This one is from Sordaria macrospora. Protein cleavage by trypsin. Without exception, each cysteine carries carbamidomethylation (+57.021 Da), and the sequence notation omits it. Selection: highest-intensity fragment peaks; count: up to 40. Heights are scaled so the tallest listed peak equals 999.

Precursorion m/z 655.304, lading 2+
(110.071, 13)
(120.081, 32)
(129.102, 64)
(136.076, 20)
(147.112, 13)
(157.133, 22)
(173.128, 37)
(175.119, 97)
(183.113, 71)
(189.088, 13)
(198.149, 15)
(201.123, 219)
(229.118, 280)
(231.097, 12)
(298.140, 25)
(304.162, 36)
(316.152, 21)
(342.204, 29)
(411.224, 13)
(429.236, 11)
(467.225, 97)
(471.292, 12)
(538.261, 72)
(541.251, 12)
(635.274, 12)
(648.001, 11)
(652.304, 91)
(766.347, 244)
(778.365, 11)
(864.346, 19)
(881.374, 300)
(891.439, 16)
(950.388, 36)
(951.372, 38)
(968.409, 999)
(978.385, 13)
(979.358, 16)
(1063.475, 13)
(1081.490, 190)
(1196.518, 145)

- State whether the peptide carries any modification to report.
  Nope.

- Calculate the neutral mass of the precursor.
  1308.593 Da [(m/z − 1.00728) × 2].

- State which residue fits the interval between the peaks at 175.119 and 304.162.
  Gap of 129.043 observed, consistent with residue mass 129.043 for glutamate (E).

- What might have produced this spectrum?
  LDISDNNAYER, 0.99

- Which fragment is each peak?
  175.12: y1, 304.16: y2, 467.23: y3, 538.26: y4, 652.30: y5, 766.35: y6, 881.37: y7, 968.41: y8, 1081.49: y9, 541.25: y9²⁺, 1196.52: y10, 229.12: b2, 342.20: b3, 429.24: b4, 635.27: y5-NH3, 864.35: y7-NH3, 950.39: y8-H2O, 951.37: y8-NH3, 1063.48: y9-H2O, 411.22: b4-H2O, 201.12: a2, 298.14: int DIS-H2O, 316.15: int DIS, 136.08: imm Y

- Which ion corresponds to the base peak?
  m/z: 968.409 | Ion: y8 | Description: the last 8 residues (SDNNAYER), charge 1+

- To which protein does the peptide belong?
  Yippee domain-containing protein (SMACR_00114, A0A8S8ZSC5), residues 50 to 60.

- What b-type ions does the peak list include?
  b2, b3 and b4.